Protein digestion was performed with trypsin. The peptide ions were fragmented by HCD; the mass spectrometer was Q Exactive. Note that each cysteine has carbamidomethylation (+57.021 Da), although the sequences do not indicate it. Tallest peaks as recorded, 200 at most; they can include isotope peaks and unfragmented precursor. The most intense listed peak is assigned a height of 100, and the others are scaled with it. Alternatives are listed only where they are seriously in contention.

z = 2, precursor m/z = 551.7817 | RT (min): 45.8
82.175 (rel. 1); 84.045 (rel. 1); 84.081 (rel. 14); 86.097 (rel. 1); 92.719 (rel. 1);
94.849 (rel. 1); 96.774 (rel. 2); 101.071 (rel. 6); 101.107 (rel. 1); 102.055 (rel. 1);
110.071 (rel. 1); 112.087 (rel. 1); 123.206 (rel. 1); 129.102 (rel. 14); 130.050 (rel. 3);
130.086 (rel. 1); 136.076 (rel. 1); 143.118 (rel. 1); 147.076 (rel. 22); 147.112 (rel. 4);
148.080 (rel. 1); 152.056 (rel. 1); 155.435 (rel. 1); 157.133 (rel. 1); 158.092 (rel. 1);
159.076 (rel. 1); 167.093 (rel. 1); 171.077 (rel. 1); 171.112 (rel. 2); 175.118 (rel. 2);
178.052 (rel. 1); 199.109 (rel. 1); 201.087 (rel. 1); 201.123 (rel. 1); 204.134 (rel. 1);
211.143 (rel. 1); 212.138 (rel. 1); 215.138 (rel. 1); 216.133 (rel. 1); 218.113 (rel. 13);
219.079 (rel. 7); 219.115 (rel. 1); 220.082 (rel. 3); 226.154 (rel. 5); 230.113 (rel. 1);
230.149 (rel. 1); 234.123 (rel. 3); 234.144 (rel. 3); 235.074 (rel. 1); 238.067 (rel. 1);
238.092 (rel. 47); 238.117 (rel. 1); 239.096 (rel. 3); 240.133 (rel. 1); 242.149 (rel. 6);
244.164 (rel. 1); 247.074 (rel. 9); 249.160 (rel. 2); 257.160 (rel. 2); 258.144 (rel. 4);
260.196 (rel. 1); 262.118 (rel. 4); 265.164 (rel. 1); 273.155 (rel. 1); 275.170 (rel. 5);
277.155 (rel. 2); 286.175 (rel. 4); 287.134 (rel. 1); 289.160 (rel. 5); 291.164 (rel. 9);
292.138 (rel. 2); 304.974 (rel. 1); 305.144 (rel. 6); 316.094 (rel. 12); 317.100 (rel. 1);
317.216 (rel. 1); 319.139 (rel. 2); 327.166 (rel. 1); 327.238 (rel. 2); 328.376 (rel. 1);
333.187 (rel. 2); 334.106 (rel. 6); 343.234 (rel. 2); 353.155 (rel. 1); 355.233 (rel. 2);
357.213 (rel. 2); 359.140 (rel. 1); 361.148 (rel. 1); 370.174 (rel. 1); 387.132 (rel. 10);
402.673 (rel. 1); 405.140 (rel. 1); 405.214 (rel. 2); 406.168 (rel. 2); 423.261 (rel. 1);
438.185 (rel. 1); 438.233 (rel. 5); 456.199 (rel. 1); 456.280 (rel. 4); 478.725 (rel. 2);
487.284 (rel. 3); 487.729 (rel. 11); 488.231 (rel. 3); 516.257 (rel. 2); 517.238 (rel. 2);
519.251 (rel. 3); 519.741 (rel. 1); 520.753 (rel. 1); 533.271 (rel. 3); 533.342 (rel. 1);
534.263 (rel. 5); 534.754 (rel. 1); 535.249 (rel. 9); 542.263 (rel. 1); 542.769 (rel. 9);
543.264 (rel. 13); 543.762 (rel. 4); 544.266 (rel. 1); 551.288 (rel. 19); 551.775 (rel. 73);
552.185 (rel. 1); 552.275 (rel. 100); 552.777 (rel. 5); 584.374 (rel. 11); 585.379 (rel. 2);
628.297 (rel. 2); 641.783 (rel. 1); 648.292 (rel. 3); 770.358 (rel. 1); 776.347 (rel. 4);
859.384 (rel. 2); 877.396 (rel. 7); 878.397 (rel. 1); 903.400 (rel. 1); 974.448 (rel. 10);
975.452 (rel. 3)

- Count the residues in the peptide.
  Residue count: 10.

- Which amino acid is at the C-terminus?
  R, arginine.

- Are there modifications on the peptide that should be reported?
  The answer is no.

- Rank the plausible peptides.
  1. KPTQEGETGR (0.90)

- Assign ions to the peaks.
  175.118 (y1 +R); 333.187 (y3 +TG); 519.251 (y5 +GE); 648.292 (y6 +E); 776.347 (y7 +Q); 877.396 (y8 +T); 974.448 (y9 +P); 487.729 (y9++); 226.154 (b2 +KP); 770.358 (b7); 158.092 (y1-NH3); 859.384 (y8-H2O); 478.725 (y9-H2O++); 438.233 (b4-NH3); 101.107 (a1); 542.769 (precursor-H2O++); 543.264 (precursor-NH3++); 551.775 (precursor++); 327.166 (int(PTQ)); 84.045 (immonium E-H2O); 84.081 (immonium K-NH3); 101.071 (immonium Q); 102.055 (immonium E); 112.087 (immonium R-NH3); 488.231 (y9++ iso1); 543.762 (precursor-NH3++ iso1); 544.266 (precursor-NH3++ iso2); 552.275 (precursor++ iso1); 552.777 (precursor++ iso2); 878.397 (y8 iso1); 975.452 (y9 iso1)

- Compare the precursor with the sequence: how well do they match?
  Referenced to the computed m/z of 551.7780, the error is +6.7 ppm.

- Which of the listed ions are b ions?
  b2 and b7.

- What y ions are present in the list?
  y1, y3, y5, y6, y7, y8 and y9.

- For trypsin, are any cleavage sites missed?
  No, none.